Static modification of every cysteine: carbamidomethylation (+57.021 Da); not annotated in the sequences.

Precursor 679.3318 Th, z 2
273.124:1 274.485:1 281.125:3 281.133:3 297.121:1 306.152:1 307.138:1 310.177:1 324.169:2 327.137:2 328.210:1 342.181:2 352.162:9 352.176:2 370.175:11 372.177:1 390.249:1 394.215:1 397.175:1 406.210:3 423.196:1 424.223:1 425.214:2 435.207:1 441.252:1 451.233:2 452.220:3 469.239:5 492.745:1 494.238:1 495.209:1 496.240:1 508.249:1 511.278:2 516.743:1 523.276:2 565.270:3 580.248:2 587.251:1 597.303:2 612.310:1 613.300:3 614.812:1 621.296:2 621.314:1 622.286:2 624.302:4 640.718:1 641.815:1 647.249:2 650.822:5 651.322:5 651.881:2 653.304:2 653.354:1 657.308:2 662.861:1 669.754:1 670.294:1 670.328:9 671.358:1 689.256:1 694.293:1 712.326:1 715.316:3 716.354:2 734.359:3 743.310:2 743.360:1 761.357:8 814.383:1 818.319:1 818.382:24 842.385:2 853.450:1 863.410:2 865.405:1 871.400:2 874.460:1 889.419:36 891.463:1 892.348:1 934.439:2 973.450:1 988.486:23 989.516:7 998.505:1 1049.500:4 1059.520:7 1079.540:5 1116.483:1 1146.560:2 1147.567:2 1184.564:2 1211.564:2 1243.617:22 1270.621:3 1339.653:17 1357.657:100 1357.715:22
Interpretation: GGPSAVAGHEAGGYK (prob. 99%)
Monoisotopic mass: 1356.6422 Da; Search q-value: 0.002; Stretches of unproven order: none
Interpreted peaks:
310.177 → y2 +YK
424.223 → y4 +GG
624.302 → y6 +EA
761.357 → y7 +H
818.382 → y8 +G
889.419 → y9 +A
988.486 → y10 +V
1059.520 → y11 +A
1146.560 → y12 +S
1243.617 → y13 +P
650.822 → y14(2+) +G
370.175 → b5
469.239 → b6 +V
597.303 → b8 +AG
734.359 → b9 +H
863.410 → b10 +E
934.439 → b11 +A
496.240 → b12(2+) +G
1211.564 → b14 +GY
406.210 → y4-H2O
743.360 → y7-H2O
372.177 → y7-H2O(2+)
871.400 → y9-H2O
565.270 → y12-NH3(2+)
613.300 → y13-H2O(2+)
641.815 → y14-H2O(2+)
281.125 → b4-H2O
352.162 → b5-H2O
451.233 → b6-H2O
716.354 → b9-H2O
423.196 → b10-H2O(2+)
973.450 → b12-H2O
342.181 → a5
670.328 → p-H2O(2+)
1357.657 → p
651.322 → y14(2+) M+1
1147.567 → y12 M+1

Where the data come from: The peptides result from digestion with trypsin. MS/MS acquired on timsTOF Pro.